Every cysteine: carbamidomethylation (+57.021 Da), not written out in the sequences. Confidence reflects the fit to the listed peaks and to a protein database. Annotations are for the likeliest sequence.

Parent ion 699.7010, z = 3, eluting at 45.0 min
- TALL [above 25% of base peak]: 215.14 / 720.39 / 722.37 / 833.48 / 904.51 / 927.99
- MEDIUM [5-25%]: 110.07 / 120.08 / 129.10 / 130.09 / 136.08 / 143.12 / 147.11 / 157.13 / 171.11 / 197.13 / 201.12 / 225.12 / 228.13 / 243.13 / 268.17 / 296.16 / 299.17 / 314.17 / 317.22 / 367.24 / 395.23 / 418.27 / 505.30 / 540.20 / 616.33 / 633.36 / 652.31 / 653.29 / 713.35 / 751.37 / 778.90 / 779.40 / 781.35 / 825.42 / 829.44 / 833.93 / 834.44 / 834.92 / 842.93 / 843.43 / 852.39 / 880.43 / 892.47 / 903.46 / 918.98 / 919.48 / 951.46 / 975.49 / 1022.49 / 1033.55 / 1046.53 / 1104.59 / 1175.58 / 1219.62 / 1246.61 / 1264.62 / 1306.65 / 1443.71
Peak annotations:
| m/z | ion |
|---|---|
| 147.11 | y_1 +K |
| 317.22 | y_3 +GL |
| 418.27 | y_4 +T |
| 505.30 | y_5 +S |
| 633.36 | y_6 +Q |
| 720.39 | y_7 +S |
| 833.48 | y_8 +L |
| 904.51 | y_9 +A |
| 1033.55 | y_10 +E |
| 1104.59 | y_11 +A |
| 1219.62 | y_12 +D |
| 1306.65 | y_13 +S |
| 1443.71 | y_14 +H |
| 722.37 | y_14(2+) |
| 778.90 | y_15(2+) +I |
| 842.93 | y_16(2+) +Q |
| 892.47 | y_17(2+) +V |
| 927.99 | y_18(2+) +A |
| 243.13 | b_2 +EL |
| 314.17 | b_3 +A |
| 1264.62 | b_12 |
| 129.10 | y_1-H2O |
| 130.09 | y_1-NH3 |
| 201.12 | y_4-NH3(2+) |
| 616.33 | y_6-NH3 |
| 713.35 | y_14-H2O(2+) |
| 833.93 | y_16-H2O(2+) |
| 918.98 | y_18-H2O(2+) |
| 919.48 | y_18-NH3(2+) |
| 225.12 | b_2-H2O |
| 296.16 | b_3-H2O |
| 395.23 | b_4-H2O |
| 975.49 | b_9-H2O |
| 1046.53 | b_10-H2O |
| 1175.58 | b_11-H2O |
| 1246.61 | b_12-H2O |
| 215.14 | a_2 |
| 143.12 | int AV-CO |
| 171.11 | int AV |
| 228.13 | int VQ |
| 299.17 | int AVQ |
| 110.07 | H immonium |
| 779.40 | y_15(2+) isotope |
| 843.43 | y_16(2+) isotope |
Assignment: ELAVQIHSDAEALSQSTGLK
Confidence in the match: 99%
Also possible: nothing close
Modifications: none | Theoretical neutral mass: 2096.0750 Da | Mass error: +3.0 ppm | Bond coverage: 17 of 19 | Neutral mass: 2096.081 Da | Stretches of unproven order: E1-L2, G18-L19

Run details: The proteins had been digested by trypsin. Instrument: Orbitrap Fusion Lumos; fragmentation: HCD.